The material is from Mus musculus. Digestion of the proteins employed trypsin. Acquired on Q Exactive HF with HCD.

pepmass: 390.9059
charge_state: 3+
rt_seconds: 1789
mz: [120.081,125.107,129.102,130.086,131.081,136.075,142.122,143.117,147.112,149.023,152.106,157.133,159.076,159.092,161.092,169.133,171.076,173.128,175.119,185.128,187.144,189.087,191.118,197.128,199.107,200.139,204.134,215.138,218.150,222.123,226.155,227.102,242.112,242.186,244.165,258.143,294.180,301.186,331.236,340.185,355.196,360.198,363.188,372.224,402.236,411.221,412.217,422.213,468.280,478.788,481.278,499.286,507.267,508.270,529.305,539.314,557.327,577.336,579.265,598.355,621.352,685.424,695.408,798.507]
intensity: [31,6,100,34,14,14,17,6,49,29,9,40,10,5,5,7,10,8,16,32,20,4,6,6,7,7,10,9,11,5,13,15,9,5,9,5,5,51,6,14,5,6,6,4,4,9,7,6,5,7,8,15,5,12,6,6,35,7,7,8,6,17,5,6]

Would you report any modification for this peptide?
No, nothing to report.

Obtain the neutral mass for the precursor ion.
From (m/z − 1.00728) × 3 we get 1169.696 Da.

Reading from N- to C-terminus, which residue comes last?
Lysine (K)

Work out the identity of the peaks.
{"y1": 147.112, "y2": 218.150, "y3": 331.236, "y5": 557.327, "y6": 685.424, "y7": 798.507, "y9(2+)": 478.788, "b2": 215.138, "y1-H2O": 129.102, "y1-NH3": 130.086, "y2-H2O": 200.139, "y5-H2O": 539.314, "b2-H2O": 197.128, "b4-H2O": 355.196, "b5-H2O": 468.280, "a2": 187.144, "PEI internal": 340.185, "PEIA internal": 411.221}

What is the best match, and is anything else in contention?
LTSAIKPEIAK [secure, 99%]

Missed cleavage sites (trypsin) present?
Missed sites: 0.